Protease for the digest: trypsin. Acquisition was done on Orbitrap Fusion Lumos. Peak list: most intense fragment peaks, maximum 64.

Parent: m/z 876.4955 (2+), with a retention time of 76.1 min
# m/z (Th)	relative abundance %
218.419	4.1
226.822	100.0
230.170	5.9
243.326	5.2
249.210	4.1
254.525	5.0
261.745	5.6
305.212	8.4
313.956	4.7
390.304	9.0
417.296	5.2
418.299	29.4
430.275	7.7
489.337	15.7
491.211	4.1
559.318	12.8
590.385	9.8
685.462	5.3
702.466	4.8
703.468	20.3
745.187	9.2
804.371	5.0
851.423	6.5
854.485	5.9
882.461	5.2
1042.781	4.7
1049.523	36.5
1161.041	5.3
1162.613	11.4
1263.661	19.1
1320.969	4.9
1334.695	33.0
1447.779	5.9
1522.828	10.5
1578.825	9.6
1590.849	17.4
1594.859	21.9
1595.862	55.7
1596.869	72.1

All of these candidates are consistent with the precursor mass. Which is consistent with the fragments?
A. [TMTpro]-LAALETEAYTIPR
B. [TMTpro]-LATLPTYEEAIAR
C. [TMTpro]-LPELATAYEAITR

B

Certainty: 99%
Fragment matches: 305.212 whole tag, 390.304 a1, 418.299 b1, 430.275 y4, 489.337 b2, 491.211 internal PTYE, 559.318 y5, 590.385 b3, 685.462 b4-H2O, 703.468 b4, 851.423 y7, 1049.523 y9, 1162.613 y10, 1263.661 y11, 1334.695 y12